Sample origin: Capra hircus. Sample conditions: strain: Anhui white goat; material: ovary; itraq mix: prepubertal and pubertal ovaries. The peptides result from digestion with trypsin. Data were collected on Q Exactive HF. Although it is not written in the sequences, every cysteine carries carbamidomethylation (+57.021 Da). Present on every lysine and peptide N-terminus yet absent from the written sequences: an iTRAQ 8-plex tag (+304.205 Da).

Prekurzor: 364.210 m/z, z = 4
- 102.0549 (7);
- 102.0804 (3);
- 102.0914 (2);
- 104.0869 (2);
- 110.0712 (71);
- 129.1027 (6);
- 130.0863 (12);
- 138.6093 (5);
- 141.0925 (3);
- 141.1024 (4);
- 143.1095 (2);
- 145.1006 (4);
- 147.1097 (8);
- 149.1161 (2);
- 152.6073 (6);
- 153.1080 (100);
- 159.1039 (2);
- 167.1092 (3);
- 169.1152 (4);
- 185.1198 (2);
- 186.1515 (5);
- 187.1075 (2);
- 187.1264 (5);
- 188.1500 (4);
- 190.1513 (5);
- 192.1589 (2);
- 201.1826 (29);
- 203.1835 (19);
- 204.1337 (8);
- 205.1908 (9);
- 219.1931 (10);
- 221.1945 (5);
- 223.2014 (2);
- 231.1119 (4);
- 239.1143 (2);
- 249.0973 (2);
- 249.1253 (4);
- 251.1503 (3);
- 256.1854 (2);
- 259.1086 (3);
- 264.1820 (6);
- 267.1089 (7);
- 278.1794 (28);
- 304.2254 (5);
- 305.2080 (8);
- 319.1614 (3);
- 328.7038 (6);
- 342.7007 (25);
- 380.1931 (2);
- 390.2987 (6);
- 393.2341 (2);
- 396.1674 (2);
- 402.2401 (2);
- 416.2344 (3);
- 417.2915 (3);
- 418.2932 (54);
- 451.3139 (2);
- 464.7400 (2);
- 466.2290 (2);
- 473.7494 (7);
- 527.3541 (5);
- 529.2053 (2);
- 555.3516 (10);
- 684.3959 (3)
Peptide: LHEFDGK (0.98)
Mods: only the fixed ones
Chemical formula: C52[13C]14H104N16[15N]2O18
Monoisotopic mass: 1452.8186 Da
Intensity explained: 41%
Backbone bonds with an ion: 6 of 6
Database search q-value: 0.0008
Measured neutral mass: 1452.811 Da
Stretches of unproven order: none
What each peak is: imm(H) = 110.0712, b1 = 418.2932, b2^2 = 278.1794, b3^2 = 342.7007, b2 = 555.3516, intact tag = 305.2080, b5^2 = 473.7494, imm(E) = 102.0549, a1 = 390.2987, a2 = 527.3541, b4^2 = 416.2344, b3 = 684.3959, y1 = 451.3139, b5-H2O^2 = 464.7400